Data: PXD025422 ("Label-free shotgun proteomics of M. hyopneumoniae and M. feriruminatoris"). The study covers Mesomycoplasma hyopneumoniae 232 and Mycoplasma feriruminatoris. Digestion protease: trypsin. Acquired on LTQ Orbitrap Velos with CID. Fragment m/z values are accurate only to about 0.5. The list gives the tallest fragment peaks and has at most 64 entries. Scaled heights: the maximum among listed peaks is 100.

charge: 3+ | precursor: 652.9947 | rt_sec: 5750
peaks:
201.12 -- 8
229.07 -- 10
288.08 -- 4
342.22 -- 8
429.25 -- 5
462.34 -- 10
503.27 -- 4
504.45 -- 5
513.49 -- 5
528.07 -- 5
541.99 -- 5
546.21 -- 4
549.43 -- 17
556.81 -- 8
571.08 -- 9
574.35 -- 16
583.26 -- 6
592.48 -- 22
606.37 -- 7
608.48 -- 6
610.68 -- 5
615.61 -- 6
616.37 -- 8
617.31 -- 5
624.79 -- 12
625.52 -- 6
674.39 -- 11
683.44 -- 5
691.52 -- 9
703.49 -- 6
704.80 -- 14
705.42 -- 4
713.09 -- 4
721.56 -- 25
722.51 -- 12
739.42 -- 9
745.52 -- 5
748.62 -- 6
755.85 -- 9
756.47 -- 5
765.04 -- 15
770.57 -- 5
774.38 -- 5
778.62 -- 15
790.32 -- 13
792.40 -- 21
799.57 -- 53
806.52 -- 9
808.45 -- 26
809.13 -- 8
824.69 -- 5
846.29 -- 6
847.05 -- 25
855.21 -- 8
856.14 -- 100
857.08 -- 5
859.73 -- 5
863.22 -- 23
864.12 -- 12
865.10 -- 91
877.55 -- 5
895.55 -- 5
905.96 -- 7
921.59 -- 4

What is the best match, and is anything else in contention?
DIISYVDETEAATSTITK
Estimated probability: 99%

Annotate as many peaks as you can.
a2 = 201.12; b2 = 229.07; b3 = 342.22; b4 = 429.25; y4 = 462.34; y5 = 549.43; b5-H2O or b10-H2O++ = 574.35; b5 = 592.48; y13++ = 683.44; b6 = 691.52; y7-H2O = 703.49; b13++ = 704.80; y7 = 721.56; y7 isotope = 722.51; b14-H2O++ = 739.42; b14++ = 748.62; y14++ = 765.04; y8 = 792.40; b7 = 806.52; y15++ = 808.45; y16++ = 865.10

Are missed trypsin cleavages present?
No.